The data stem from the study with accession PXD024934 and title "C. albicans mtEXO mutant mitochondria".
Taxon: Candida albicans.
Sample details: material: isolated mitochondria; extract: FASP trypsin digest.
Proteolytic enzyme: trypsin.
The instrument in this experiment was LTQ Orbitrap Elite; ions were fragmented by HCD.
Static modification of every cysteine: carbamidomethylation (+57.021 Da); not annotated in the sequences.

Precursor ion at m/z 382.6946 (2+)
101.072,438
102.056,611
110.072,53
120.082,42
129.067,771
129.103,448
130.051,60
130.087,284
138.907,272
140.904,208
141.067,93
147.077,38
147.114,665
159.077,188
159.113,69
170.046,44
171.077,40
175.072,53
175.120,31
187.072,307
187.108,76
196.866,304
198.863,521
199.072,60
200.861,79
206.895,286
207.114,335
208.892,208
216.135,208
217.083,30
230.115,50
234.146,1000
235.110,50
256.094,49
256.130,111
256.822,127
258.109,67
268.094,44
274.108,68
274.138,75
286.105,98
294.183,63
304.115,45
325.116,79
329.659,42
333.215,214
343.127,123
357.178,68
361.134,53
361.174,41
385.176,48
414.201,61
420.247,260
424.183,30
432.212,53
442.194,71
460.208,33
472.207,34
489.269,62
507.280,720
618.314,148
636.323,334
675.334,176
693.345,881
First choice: AGESSVSK
Match probability: 99%
Modified residues: none
Chemical formula: C30H53N9O14
Intensity explained: 69%
Bonds covered: 7 of 7
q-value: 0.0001
Species: Candida albicans
Neutral mass: 763.375 Da
Stretches of unproven order: none
Assignments: 147.114 -> y1, 234.146 -> y2, 333.215 -> y3, 420.247 -> y4, 507.280 -> y5, 636.323 -> y6, 693.345 -> y7, 129.067 -> b2, 258.109 -> b3, 129.103 -> y1-H2O, 130.087 -> y1-NH3, 216.135 -> y2-H2O, 489.269 -> y5-H2O, 618.314 -> y6-H2O, 675.334 -> y7-H2O, 101.072 -> a2, 230.115 -> a3, 147.077 -> SS-CO internal, 159.077 -> GE-CO internal, 159.113 -> SV-CO internal, 175.072 -> SS internal, 187.072 -> GE internal, 187.108 -> SV internal, 199.072 -> ES-H2O internal, 217.083 -> ES internal, 286.105 -> ESS-H2O internal, 304.115 -> ESS internal, 361.134 -> GESS internal, 361.174 -> SSVS internal, 102.056 -> Imm-E